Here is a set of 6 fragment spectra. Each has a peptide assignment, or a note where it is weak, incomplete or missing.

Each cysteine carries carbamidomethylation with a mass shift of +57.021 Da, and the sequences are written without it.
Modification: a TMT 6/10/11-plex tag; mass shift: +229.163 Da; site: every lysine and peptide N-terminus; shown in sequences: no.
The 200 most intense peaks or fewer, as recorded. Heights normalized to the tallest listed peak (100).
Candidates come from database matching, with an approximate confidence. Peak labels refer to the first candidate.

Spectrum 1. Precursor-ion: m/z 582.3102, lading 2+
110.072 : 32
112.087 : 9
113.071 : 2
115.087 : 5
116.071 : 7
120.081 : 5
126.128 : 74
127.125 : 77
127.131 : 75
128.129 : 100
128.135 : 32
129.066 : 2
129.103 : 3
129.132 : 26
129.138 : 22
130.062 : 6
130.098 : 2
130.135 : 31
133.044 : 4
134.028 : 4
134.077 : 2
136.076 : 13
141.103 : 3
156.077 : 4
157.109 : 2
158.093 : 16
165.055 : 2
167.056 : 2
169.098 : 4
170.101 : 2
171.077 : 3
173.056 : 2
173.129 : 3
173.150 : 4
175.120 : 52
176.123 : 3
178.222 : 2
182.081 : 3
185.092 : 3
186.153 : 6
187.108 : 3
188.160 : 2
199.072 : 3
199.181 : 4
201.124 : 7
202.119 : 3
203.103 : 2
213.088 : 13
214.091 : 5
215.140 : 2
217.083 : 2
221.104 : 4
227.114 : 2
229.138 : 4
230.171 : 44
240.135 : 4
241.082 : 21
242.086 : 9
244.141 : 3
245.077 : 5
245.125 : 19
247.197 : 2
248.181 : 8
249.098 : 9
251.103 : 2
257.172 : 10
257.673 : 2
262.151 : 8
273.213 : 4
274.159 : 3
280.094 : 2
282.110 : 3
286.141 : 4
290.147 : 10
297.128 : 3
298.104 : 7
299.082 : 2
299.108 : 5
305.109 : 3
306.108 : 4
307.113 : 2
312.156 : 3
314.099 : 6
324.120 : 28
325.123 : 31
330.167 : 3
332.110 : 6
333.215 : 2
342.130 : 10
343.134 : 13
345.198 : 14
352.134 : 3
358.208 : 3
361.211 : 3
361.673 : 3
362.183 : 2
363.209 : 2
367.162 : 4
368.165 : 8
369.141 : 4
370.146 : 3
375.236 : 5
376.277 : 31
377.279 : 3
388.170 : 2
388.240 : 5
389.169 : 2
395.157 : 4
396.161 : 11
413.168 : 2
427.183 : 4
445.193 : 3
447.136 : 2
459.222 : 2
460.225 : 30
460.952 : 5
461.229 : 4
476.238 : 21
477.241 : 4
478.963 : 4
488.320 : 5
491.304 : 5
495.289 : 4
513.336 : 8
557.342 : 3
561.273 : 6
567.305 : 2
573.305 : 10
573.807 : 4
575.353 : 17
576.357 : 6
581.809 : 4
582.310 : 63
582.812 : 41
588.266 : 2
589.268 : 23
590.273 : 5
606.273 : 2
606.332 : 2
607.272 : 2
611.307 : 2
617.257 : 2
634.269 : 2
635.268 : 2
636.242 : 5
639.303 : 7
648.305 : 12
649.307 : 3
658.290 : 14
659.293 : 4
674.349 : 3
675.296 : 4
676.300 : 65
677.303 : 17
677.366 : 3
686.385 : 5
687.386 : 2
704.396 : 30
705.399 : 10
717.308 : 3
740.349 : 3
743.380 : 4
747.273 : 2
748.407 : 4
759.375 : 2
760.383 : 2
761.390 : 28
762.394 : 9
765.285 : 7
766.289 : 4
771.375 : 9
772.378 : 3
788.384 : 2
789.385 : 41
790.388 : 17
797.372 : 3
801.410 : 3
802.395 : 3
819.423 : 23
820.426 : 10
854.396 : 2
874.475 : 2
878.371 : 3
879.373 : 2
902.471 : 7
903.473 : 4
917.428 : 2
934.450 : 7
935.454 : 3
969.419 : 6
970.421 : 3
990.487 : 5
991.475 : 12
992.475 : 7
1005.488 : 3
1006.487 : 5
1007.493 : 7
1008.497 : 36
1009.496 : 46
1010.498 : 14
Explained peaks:
ion	m/z
imm R-NH3	112.087
reporter ion	126.128
reporter ion	127.125
reporter ion	127.131
reporter ion	128.129
reporter ion	128.135
reporter ion	129.132
reporter ion	129.138
reporter ion	130.135
y1-H2O	157.109
y1-NH3	158.093
y1	175.120
y1 iso1	176.123
intact tag	230.171
y2-H2O	244.141
y2-NH3	245.125
y2	262.151
internal-ESL-H2O	312.156
internal-N[Deamidated]ES-H2O	314.099
internal-ESL	330.167
internal-N[Deamidated]ES	332.110
b1	345.198
y3-NH3	358.208
y3	375.236
internal-N[Deamidated]ESL	445.193
b2	460.225
b2 iso1	461.229
y4	488.320
y5-H2O	557.342
a3	561.273
p-H2O++	573.305
p-H2O++ iso1	573.807
y5	575.353
y5 iso1	576.357
p++	582.310
p++ iso1	582.812
b3	589.268
b3 iso1	590.273
a4	648.305
a4 iso1	649.307
b4-H2O	658.290
b4-H2O iso1	659.293
b4	676.300
b4 iso1	677.303
y6-H2O	686.385
y6-H2O iso1	687.386
y6	704.396
y6 iso1	705.399
a5	761.390
a5 iso1	762.394
b5-H2O	771.375
b5-H2O iso1	772.378
b5	789.385
b5 iso1	790.388
y7-H2O	801.410
y7-NH3	802.395
y7	819.423
y7 iso1	820.426
a6	874.475
b6	902.471
b6 iso1	903.473
Top candidate: DN[Deamidated]ESLISR (0.99)
Modifications: deamidation on N2; Protein match: Acetylcholinesterase (Ache, P21836); Taxon: Mus musculus

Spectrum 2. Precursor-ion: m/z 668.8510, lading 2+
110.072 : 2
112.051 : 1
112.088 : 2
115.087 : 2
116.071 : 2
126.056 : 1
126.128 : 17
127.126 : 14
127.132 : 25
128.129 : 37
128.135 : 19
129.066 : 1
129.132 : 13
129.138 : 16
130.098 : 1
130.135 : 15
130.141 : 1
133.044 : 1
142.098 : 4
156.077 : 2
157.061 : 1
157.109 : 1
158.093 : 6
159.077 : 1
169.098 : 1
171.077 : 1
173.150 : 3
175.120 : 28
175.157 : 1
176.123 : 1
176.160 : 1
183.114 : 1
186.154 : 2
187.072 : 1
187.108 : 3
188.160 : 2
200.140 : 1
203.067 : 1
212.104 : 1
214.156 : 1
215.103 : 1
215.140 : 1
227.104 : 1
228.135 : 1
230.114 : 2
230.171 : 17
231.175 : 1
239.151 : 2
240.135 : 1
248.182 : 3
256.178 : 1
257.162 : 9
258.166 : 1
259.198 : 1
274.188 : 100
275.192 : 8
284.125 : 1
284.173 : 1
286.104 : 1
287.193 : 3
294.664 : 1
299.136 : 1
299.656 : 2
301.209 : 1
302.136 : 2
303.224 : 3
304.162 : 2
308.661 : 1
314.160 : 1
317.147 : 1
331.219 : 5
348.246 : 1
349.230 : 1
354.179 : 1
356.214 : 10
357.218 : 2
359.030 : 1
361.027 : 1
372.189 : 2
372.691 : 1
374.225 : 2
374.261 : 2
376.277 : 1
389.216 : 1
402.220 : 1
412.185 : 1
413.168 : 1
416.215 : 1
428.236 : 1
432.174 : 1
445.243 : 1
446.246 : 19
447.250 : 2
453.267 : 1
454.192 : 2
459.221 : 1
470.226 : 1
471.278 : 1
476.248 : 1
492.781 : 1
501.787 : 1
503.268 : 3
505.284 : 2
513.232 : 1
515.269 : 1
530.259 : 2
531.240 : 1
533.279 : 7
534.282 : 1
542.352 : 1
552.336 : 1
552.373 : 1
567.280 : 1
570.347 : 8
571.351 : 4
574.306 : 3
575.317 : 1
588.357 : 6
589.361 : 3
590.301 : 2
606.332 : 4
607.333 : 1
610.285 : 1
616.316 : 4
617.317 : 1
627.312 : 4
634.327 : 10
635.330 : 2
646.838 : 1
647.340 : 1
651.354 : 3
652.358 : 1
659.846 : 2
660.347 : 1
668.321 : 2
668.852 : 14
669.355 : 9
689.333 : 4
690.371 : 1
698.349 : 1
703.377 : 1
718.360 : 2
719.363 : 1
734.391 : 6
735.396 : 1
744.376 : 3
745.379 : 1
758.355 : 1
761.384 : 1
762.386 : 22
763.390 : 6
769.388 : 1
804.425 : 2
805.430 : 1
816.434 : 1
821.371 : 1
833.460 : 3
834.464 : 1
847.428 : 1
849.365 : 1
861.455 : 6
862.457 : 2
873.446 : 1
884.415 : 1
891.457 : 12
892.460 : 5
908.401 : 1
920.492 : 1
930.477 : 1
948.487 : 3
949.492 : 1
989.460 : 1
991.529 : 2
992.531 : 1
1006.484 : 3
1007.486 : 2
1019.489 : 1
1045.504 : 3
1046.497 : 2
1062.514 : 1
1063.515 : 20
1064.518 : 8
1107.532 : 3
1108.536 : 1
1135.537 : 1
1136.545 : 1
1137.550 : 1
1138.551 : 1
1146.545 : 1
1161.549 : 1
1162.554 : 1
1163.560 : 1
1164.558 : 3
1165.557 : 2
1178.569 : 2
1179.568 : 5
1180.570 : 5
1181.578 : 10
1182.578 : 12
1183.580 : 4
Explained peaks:
ion	m/z
imm R-NH3	112.088
reporter ion	126.128
reporter ion	127.126
reporter ion	127.132
reporter ion	128.129
reporter ion	128.135
reporter ion	129.132
reporter ion	129.138
reporter ion	130.135
reporter ion	130.141
y1-H2O	157.109
y1-NH3	158.093
internal-VS-H2O	169.098
y1	175.120
y1 iso1	176.123
internal-VS	187.108
internal-QV-CO	200.140
internal-N[Deamidated]S	203.067
internal-TQ-H2O	212.104
internal-DV	215.103
internal-QV	228.135
internal-TQ	230.114
intact tag	230.171
intact tag iso1	231.175
y2-H2O	256.178
y2-NH3	257.162
y2-NH3 iso1	258.166
y2	274.188
y2 iso1	275.192
internal-VSD-H2O	284.125
internal-STQ-H2O	299.136
internal-VSD	302.136
a1	303.224
internal-STQ	317.147
b1	331.219
y3-NH3	372.189
y3	389.216
internal-STQV	416.215
b2-H2O	428.236
internal-N[Deamidated]STQ	432.174
b2	446.246
b2 iso1	447.250
y4-NH3	459.221
y4	476.248
a3	505.284
b3-H2O	515.269
b3	533.279
b3 iso1	534.282
y5	575.317
a4	606.332
a4 iso1	607.333
b4-H2O	616.316
b4-H2O iso1	617.317
b4	634.327
b4 iso1	635.330
p-H2O++	659.846
p-H2O++ iso1	660.347
p++	668.852
p++ iso1	669.355
y6	703.377
a5	734.391
a5 iso1	735.396
b5-H2O	744.376
b5-H2O iso1	745.379
b5	762.386
b5 iso1	763.390
y7	804.425
y7 iso1	805.430
a6	833.460
a6 iso1	834.464
b6	861.455
b6 iso1	862.457
y8-H2O	873.446
y8	891.457
y8 iso1	892.460
a7	920.492
b7-H2O	930.477
b7	948.487
b7 iso1	949.492
y9-NH3	989.460
y9	1006.484
y9 iso1	1007.486
b8-H2O	1045.504
b8-H2O iso1	1046.497
b8	1063.515
b8 iso1	1064.518
Top candidate: TN[Deamidated]STQVSDVR (0.99)
Modifications: deamidation on N2; Protein match: Receptor-type tyrosine-protein phosphatase eta (Ptprj, Q64455); Taxon: Mus musculus

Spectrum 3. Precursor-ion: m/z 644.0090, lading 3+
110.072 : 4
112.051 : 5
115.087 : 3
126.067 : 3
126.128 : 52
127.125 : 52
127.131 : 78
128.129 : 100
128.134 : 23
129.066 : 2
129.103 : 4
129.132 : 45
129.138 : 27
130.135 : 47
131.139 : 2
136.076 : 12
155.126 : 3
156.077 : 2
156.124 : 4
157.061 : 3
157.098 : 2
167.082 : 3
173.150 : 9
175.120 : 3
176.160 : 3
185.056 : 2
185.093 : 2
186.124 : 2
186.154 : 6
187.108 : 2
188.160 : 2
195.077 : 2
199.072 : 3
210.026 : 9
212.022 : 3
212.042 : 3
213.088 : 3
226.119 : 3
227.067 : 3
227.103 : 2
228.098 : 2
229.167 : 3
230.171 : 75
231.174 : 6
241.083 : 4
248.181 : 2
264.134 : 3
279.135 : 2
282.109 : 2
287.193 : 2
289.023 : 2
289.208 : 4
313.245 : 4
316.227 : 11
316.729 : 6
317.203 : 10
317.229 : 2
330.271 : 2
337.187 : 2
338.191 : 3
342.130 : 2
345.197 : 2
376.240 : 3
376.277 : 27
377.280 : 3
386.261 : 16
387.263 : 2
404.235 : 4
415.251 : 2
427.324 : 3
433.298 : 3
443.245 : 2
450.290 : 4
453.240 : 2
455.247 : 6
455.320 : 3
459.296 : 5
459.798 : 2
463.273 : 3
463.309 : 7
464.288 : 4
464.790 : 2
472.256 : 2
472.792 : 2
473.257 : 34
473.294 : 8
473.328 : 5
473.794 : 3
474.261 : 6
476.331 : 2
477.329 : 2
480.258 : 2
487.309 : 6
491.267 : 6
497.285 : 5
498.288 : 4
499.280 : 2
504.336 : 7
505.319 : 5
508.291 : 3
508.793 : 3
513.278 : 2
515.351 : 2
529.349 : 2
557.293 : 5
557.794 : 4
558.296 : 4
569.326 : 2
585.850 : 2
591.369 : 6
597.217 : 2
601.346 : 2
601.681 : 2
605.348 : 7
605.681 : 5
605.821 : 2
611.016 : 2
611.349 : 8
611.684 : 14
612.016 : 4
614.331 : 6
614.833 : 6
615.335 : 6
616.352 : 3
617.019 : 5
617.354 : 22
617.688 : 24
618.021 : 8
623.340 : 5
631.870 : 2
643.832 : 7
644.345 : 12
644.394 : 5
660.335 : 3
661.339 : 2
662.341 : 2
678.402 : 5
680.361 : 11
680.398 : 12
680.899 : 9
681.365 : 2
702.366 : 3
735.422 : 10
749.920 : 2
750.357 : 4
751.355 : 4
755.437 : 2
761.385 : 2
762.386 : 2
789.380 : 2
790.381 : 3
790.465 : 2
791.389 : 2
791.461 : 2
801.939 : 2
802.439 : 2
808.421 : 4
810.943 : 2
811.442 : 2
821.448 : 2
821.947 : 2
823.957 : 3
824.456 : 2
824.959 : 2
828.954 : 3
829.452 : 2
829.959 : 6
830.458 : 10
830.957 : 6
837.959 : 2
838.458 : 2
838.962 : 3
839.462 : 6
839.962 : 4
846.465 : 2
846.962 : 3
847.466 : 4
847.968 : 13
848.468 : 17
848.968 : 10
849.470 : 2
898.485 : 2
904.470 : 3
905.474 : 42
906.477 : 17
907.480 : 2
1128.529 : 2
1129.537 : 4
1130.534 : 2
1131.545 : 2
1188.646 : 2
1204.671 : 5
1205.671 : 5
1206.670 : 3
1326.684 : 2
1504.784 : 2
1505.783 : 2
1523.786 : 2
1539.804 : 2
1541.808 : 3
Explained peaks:
ion	m/z
reporter ion	126.128
reporter ion	127.125
reporter ion	127.131
reporter ion	128.129
reporter ion	128.134
reporter ion	129.132
reporter ion	129.138
reporter ion	130.135
reporter ion	131.139
intact tag	230.171
intact tag iso1	231.174
a1	289.208
b1	317.203
a2	376.240
y1	376.277
y1 iso1	377.280
b2	404.235
y6++	453.240
y2	463.309
b5-H3PO4++	464.288
b5-H3PO4++ iso1	464.790
b3-H3PO4	473.257
b5++	513.278
p-H3PO4+++	611.349
p-H3PO4+++ iso1	611.684
p-H3PO4+++ iso2	612.016
y3	623.340
y7++	631.870
y4-H2O	662.341
y4	680.361
y8++	680.398
y8++ iso1	680.899
y4 iso1	681.365
y5	808.421
y6	905.474
y6 iso1	906.477
y6 iso2	907.480
Top candidate: SSS[Phospho]PKPQGCSK (0.98)
Modifications: phosphorylation on S3; Protein match: G patch domain-containing protein 8 (Gpatch8, A2A6A1); Taxon: Mus musculus

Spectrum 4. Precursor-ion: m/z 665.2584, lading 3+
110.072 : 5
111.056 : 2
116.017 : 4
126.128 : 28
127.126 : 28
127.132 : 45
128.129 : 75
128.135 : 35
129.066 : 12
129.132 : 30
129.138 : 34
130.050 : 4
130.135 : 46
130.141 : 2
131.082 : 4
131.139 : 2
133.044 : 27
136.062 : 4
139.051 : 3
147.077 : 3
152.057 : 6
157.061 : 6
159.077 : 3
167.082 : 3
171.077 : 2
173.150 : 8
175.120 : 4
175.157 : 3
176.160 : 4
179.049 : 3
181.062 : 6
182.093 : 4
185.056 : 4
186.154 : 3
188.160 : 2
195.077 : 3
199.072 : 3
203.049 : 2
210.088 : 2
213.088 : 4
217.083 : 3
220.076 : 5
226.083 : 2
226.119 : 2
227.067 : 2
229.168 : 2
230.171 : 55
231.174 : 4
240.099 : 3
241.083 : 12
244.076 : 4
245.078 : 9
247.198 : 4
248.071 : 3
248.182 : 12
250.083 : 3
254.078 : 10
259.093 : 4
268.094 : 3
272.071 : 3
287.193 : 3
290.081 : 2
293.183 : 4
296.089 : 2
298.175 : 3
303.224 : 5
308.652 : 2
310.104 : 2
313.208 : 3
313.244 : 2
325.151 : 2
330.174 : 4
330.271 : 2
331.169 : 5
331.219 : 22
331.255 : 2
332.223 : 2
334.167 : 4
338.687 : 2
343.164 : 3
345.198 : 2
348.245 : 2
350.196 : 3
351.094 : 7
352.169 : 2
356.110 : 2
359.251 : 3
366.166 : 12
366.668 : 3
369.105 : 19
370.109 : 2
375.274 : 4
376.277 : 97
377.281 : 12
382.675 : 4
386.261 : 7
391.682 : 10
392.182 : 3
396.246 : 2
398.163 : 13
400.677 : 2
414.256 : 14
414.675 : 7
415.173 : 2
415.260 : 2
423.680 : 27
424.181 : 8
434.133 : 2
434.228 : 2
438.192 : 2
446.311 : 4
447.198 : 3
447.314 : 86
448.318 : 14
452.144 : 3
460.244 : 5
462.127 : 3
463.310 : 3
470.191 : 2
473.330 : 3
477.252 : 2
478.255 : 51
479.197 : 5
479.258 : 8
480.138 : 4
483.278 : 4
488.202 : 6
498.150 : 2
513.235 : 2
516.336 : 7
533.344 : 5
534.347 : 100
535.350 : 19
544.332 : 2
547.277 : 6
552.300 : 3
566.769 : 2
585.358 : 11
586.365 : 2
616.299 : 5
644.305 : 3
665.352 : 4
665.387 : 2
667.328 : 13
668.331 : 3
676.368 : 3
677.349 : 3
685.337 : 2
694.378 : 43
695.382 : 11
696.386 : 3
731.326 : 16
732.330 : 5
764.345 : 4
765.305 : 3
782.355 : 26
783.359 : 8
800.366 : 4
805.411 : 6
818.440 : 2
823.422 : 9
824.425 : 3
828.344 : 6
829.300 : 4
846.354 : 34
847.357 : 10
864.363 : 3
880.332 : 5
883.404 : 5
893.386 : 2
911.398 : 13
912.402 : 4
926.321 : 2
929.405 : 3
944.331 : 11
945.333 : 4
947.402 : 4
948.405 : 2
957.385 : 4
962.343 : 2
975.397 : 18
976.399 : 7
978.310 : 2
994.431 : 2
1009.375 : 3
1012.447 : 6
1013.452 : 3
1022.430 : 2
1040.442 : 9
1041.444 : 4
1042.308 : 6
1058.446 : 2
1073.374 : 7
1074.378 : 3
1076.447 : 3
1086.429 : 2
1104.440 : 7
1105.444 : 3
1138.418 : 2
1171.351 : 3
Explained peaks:
ion	m/z
reporter ion	126.128
reporter ion	127.126
reporter ion	127.132
reporter ion	128.129
reporter ion	128.135
reporter ion	129.132
reporter ion	129.138
reporter ion	130.135
reporter ion	130.141
internal-SA-CO	131.082
reporter ion	131.139
imm C(cam)	133.044
internal-SA	159.077
internal-DE-CO	217.083
internal-CS-CO	220.076
internal-DE-H2O	227.067
intact tag	230.171
intact tag iso1	231.174
internal-EE-H2O	241.083
internal-DE	245.078
internal-CS	248.071
internal-EE	259.093
internal-EC-H2O	272.071
internal-EC	290.081
a1	303.224
b1	331.219
b1 iso1	332.223
y4-H2O++	338.687
y1-NH3	359.251
y1	376.277
y1 iso1	377.281
b2-CH4SO	414.256
b2-CH4SO iso1	415.260
y2	447.314
y2 iso1	448.318
b2-H2O	460.244
b2	478.255
b2 iso1	479.258
y3-H2O	516.336
y3	534.347
y3 iso1	535.350
b3-H3PO4	547.277
y4-H2O	676.368
y4-NH3	677.349
y4	694.378
y4 iso1	695.382
y4 iso2	696.386
y5-H2O	805.411
y5	823.422
y5 iso1	824.425
b5-H3PO4	829.300
b6-H3PO4	944.331
b6-H3PO4 iso1	945.333
b6-CH4SO	978.310
b6	1042.308
b7-H3PO4	1073.374
b7-H3PO4 iso1	1074.378
b7	1171.351
Top candidate: TM[Oxidation]S[Phospho]S[Phospho]DDEECSAK (0.99)
Modifications: oxidation on M2, phosphorylation on S3 and phosphorylation on S4; Protein match: Integrator complex subunit 10 (Ints10, Q8K2A7); Taxon: Mus musculus

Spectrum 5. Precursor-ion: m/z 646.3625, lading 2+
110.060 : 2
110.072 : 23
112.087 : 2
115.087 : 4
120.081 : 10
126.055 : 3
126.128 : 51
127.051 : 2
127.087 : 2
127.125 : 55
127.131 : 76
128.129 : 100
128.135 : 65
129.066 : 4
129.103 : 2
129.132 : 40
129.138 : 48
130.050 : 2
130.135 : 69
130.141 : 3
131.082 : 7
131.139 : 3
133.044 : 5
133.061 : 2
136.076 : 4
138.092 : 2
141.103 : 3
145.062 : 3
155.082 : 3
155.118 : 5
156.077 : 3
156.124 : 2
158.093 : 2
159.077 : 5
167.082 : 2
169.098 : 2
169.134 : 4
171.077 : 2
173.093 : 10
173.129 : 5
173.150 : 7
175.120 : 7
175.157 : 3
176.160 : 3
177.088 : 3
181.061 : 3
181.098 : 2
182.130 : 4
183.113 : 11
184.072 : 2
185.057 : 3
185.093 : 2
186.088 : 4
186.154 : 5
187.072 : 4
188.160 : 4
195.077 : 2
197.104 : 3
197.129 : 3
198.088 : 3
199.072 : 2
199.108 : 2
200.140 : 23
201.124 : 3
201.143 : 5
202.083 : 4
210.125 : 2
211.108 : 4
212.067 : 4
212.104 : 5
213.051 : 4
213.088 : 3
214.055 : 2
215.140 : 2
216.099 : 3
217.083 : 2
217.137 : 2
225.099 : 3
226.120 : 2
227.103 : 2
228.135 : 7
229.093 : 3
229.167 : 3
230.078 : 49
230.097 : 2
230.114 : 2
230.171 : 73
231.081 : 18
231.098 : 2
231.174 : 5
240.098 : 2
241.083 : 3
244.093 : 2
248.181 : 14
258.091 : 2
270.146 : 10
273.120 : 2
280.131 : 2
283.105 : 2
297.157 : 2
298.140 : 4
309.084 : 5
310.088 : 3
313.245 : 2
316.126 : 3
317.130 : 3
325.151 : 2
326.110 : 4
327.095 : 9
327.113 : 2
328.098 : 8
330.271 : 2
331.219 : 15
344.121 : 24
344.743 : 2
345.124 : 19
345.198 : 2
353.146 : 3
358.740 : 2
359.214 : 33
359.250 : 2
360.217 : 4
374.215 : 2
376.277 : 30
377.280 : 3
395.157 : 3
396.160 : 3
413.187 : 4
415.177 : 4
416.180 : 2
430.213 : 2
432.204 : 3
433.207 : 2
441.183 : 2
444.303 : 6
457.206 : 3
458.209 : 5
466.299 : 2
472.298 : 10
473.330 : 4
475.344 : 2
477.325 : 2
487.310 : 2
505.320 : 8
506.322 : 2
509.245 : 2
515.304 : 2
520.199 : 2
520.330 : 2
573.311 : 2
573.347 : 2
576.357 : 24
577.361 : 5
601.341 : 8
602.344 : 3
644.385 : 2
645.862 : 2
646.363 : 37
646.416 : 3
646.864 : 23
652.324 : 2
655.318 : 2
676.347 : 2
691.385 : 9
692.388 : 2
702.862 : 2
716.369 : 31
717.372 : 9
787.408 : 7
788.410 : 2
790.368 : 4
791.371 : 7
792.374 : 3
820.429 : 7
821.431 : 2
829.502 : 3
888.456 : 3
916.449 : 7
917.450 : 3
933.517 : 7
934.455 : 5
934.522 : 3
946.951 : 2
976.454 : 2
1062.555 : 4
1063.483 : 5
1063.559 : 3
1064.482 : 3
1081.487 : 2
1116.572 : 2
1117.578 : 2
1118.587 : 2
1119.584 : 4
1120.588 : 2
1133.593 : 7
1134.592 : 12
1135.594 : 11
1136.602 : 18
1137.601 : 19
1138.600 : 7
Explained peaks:
ion	m/z
reporter ion	126.128
reporter ion	127.125
reporter ion	127.131
reporter ion	128.129
reporter ion	128.135
reporter ion	129.132
reporter ion	129.138
reporter ion	130.135
reporter ion	130.141
reporter ion	131.139
intact tag	230.171
intact tag iso1	231.174
a1	331.219
b1	359.214
y1-NH3	359.250
b1 iso1	360.217
y1	376.277
y1 iso1	377.280
a2	444.303
b2	472.298
y2-H2O	487.310
y2	505.320
y2 iso1	506.322
a3	573.347
y3	576.357
y3 iso1	577.361
b3	601.341
b3 iso1	602.344
p++	646.363
p++ iso1	646.864
y4	691.385
y4 iso1	692.388
b4	716.369
b4 iso1	717.372
b5	787.408
b5 iso1	788.410
y5	820.429
y5 iso1	821.431
a6	888.456
b6	916.449
b6 iso1	917.450
y6	933.517
y6 iso1	934.522
Top candidate: EIEDAQ[Deamidated]K (0.80); or EIEDAEK (0.20)

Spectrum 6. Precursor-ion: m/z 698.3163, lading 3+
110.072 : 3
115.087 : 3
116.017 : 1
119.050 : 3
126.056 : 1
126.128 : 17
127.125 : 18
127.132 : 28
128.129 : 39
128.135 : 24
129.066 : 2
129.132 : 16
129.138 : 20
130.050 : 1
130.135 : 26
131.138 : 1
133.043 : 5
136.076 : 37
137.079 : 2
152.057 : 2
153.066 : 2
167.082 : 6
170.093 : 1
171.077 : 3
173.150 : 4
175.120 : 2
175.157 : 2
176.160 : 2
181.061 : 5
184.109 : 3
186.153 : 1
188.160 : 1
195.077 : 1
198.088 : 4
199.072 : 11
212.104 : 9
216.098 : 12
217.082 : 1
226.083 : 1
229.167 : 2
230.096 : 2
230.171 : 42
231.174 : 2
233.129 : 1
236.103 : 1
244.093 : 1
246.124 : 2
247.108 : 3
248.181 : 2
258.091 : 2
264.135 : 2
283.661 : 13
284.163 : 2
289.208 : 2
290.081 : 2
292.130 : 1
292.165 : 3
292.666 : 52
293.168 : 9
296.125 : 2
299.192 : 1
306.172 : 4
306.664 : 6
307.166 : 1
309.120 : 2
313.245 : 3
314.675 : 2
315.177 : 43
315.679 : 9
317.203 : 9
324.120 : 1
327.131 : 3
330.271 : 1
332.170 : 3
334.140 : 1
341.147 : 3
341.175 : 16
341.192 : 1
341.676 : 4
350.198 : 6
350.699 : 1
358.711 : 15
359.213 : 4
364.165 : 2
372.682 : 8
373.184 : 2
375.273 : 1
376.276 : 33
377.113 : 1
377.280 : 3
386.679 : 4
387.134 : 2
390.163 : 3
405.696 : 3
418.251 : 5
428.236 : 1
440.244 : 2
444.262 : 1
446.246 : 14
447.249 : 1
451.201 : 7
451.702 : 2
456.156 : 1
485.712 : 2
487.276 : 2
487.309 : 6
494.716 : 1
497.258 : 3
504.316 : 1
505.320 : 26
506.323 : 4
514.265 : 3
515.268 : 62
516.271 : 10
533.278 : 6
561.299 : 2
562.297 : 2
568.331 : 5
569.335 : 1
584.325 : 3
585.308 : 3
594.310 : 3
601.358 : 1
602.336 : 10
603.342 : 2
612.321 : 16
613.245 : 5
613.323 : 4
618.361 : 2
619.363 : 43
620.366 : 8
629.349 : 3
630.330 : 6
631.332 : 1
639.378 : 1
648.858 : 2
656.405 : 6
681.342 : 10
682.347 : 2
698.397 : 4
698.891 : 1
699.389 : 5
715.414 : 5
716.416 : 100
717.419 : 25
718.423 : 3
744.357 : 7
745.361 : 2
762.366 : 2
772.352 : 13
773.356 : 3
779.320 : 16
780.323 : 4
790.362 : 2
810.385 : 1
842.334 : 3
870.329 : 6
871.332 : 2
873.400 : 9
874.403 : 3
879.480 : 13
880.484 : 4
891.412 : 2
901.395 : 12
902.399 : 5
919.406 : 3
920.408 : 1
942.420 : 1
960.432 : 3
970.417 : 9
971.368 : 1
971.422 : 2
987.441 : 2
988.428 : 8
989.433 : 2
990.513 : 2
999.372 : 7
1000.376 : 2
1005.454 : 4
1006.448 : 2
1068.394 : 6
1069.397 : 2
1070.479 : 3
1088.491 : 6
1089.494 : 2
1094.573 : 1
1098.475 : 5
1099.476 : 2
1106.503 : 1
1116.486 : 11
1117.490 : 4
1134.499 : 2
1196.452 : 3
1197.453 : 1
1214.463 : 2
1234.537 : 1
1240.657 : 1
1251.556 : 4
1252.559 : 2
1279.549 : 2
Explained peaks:
ion	m/z
reporter ion	126.128
reporter ion	127.125
reporter ion	127.132
reporter ion	128.129
reporter ion	128.135
reporter ion	129.132
reporter ion	129.138
reporter ion	130.135
reporter ion	131.138
imm C(cam)	133.043
imm Y	136.076
imm Y iso1	137.079
internal-PN-CO	184.109
internal-SQ-H2O	198.088
internal-ES-H2O	199.072
internal-PN	212.104
internal-SQ	216.098
internal-ES	217.082
internal-NE-H2O	226.083
internal-PC-CO	230.096
intact tag	230.171
intact tag iso1	231.174
internal-NE	244.093
internal-PC	258.091
internal-QY-CO	264.135
a1	289.208
internal-CE	290.081
internal-QY	292.130
b1	317.203
internal-PNE	341.147
y4-NH3++	350.198
y4-NH3++ iso1	350.699
y4++	358.711
y4++ iso1	359.213
y1	376.276
internal-CES	377.113
y1 iso1	377.280
internal-PCE	387.134
a2	418.251
b2-H2O	428.236
y5++	440.244
b2	446.246
b2 iso1	447.249
y2-H2O	487.309
y2	505.320
y2 iso1	506.323
b3-H3PO4	515.268
b3-H3PO4 iso1	516.271
y3-H2O	601.358
y3-NH3	602.336
y3-NH3 iso1	603.342
b3	613.245
y3	619.363
y3 iso1	620.366
y4-H2O	698.397
y4	716.416
y4 iso1	717.419
y4 iso2	718.423
b5-H3PO4	772.352
b5-H3PO4 iso1	773.356
a5	842.334
b5	870.329
b5 iso1	871.332
y5	879.480
y5 iso1	880.484
b6-H3PO4	901.395
b6-H3PO4 iso1	902.399
a6	971.368
b7-H3PO4	988.428
b7-H3PO4 iso1	989.433
y6-NH3	990.513
b6	999.372
b6 iso1	1000.376
b7-H2O	1068.394
b7-H2O iso1	1069.397
y7	1094.573
b8-H3PO4	1116.486
b8-H3PO4 iso1	1117.490
b8-H2O	1196.452
b8-H2O iso1	1197.453
b8	1214.463
b9-H3PO4	1279.549
Top candidate: SES[Phospho]PCESQYPNEK (0.99)
Modifications: phosphorylation on S3; Protein match: THO complex subunit 2 (Thoc2, B1AZI6); Taxon: Mus musculus

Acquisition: The sample originates from Mus musculus. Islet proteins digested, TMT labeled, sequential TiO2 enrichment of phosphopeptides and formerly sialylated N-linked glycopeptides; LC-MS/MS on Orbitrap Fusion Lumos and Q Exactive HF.